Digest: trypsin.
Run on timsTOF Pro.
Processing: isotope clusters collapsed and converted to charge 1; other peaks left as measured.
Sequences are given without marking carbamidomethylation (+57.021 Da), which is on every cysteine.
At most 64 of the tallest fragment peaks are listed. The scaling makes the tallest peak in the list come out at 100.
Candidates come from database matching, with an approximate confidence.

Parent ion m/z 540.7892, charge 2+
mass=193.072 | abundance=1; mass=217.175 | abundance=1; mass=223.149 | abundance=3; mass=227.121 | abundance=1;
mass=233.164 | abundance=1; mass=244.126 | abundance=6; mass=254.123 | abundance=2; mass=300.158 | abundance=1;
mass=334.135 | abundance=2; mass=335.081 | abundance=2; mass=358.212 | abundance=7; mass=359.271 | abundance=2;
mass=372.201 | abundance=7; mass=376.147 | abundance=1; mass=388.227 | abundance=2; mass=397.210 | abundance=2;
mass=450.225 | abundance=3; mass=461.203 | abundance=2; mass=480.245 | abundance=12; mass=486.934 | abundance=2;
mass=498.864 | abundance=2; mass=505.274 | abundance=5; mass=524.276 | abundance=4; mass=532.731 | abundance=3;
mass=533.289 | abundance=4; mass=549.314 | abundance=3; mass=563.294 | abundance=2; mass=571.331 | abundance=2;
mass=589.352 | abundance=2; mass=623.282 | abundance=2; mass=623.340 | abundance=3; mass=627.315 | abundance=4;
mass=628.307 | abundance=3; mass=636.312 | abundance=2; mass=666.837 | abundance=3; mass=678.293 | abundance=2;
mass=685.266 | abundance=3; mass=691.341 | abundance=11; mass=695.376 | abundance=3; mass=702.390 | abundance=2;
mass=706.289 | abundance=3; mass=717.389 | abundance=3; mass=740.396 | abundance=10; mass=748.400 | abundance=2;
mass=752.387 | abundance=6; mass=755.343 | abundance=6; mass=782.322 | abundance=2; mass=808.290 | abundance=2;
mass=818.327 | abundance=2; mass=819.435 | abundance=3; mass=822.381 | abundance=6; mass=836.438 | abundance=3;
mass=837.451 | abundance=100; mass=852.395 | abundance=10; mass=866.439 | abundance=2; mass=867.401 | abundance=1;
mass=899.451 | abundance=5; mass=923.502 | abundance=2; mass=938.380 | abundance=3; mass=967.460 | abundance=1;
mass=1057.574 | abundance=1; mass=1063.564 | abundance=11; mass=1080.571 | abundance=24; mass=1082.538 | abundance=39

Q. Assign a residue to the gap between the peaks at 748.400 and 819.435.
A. The residue matching the gap of 71.035 is alanine (A), residue mass 71.037.

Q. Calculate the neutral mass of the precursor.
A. 1079.564 Da, obtained as 2 × (m/z − 1.00728).

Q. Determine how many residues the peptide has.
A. Its length is 9 residues.

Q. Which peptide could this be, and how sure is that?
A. N[+0.9840]KPLFFADK [95%]

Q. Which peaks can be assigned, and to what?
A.
244.126 b2+
358.212 int PLF
480.245 y4+
627.315 y5+
691.341 int PLFFAD
740.396 y6+
748.400 b6+
819.435 b7+
837.451 y7+
1080.571 prec+

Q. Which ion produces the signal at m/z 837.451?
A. The peak at m/z 837.451 comes from y7+, that is, the last 7 residues (PLFFADK), charge 1+.

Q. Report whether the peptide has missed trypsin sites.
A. No missed cleavages.

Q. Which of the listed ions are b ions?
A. b2, b6 and b7.